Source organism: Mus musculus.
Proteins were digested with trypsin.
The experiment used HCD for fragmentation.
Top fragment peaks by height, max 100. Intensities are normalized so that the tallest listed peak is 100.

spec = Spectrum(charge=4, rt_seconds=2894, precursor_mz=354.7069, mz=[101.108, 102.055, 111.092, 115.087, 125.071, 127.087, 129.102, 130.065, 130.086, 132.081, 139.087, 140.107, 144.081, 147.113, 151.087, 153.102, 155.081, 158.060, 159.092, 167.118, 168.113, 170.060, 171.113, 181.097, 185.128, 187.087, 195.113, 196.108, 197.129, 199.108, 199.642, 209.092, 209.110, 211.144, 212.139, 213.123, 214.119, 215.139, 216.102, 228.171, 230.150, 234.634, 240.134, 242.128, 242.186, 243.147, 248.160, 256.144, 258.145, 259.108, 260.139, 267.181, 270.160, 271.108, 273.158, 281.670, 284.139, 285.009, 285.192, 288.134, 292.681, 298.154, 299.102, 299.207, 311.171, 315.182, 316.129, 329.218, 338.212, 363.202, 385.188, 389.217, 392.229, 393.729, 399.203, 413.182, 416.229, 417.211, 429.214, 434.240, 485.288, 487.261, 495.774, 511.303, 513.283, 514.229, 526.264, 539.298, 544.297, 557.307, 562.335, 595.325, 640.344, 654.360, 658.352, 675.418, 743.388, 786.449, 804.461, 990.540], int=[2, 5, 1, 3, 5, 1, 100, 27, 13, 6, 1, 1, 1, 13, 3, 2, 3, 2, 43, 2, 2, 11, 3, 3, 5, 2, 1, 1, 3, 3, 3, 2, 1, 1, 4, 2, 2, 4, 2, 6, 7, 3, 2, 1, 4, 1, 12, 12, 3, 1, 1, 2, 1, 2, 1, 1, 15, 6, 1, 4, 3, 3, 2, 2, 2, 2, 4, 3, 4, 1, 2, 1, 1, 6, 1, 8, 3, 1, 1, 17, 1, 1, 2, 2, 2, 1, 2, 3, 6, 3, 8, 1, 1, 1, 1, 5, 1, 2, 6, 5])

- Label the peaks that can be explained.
  m/z 147.113: y1
m/z 248.160: y2
m/z 434.240: y3
m/z 562.335: y4
m/z 281.670: y4 2+
m/z 675.418: y5
m/z 338.212: y5 2+
m/z 804.461: y6
m/z 990.540: y7
m/z 495.774: y7 2+
m/z 544.297: y8 2+
m/z 363.202: y8 3+
m/z 228.171: b2
m/z 329.218: b3
m/z 129.102: y1-H2O
m/z 130.086: y1-NH3
m/z 230.150: y2-H2O
m/z 416.229: y3-H2O
m/z 417.211: y3-NH3
m/z 209.110: y3-NH3 2+
m/z 273.158: y4-NH3 2+
m/z 786.449: y6-H2O
m/z 393.729: y6-H2O 2+
m/z 487.261: y7-NH3 2+
m/z 211.144: b2-NH3
m/z 595.325: b5-NH3
m/z 385.188: internal TPW
m/z 413.182: internal PWE
m/z 429.214: internal WEL
m/z 513.283: internal KTPW
m/z 514.229: internal TPWE
m/z 526.264: internal PWEL
m/z 557.307: internal WELK
m/z 654.360: internal PWELK
m/z 101.108: K immonium
m/z 102.055: E immonium
m/z 159.092: W immonium

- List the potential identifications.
  VKTPWELKWTK
Reliability: 99%

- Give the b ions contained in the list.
  b2 and b3.

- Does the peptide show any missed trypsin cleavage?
  2 left uncut: after K2 and K8.

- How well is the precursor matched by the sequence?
  The calculated value is m/z 354.7066, and the resulting error is +0.9 ppm.